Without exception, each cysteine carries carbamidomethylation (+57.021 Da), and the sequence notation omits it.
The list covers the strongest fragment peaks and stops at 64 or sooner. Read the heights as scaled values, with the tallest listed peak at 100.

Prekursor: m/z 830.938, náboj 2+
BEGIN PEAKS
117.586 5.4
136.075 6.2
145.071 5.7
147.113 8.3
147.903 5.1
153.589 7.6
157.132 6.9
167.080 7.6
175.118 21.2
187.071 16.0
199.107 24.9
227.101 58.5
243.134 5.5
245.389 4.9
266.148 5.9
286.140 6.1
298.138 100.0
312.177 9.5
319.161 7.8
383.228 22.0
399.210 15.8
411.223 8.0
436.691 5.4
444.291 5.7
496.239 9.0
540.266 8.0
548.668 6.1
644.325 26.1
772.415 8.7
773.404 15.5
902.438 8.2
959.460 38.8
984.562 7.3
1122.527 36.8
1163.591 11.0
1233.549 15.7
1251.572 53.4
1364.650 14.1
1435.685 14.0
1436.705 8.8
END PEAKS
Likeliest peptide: EGVLDYLVKPVEGDK, probability 90%
Elemental formula: C75H121N17O25 | Backbone bonds with an ion: 7 of 14 | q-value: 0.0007 | From protein: Putative Response regulator, CheY-like (NITMOv2_4091, A0A0K2GHP0) | Position in protein: 113-127 | Neutral mass: 1659.861 Da | Stretches of unproven order: E1-G2, L4-Y6, L7-V8, P10-E12, G13-D14
Assigned peaks: 644.325 [y(6)] | 187.071 [b(2)] | 496.239 [b(5)-H2O] | 772.415 [y(7)] | 147.113 [y(1)] | 319.161 [y(3)] | 984.562 [y(9)] | 136.075 [immonium Y] | 286.140 [b(3)]

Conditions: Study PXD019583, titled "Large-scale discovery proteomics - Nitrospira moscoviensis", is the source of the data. Derived from Nitrospira moscoviensis. The proteins were cleaved with trypsin. Analysis was carried out on Q Exactive.